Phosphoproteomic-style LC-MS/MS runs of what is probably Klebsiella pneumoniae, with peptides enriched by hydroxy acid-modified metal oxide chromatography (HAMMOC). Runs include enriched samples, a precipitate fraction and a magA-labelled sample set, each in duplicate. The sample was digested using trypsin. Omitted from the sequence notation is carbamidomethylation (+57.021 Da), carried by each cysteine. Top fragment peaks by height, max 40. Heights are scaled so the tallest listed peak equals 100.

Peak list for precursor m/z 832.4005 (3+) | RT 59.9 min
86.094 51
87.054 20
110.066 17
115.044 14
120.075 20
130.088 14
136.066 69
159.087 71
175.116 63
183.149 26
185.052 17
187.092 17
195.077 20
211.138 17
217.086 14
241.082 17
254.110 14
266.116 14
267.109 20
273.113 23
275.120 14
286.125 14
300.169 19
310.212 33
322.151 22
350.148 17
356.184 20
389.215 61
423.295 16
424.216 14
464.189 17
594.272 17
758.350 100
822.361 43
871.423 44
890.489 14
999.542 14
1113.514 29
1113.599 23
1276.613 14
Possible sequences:
1. SNNGSSPLVLWYNQLGM[+15.9949]NDVDR (confidence 0.60)
2. anything else (confidence 0.40)
Peak annotations: 86.094 [L/I immonium]; 87.054 [N immonium]; 175.116 [y1]; 185.052 [b2-NH3]; 273.113 [y2-NH3]; 310.212 [PLV internal]; 389.215 [y3]; 423.295 [PLVL internal]; 464.189 [WYN internal]; 758.350 [y7-CH4SO]; 822.361 [y7]; 871.423 [y8-CH4SO]; 1113.514 [y10-CH4SO]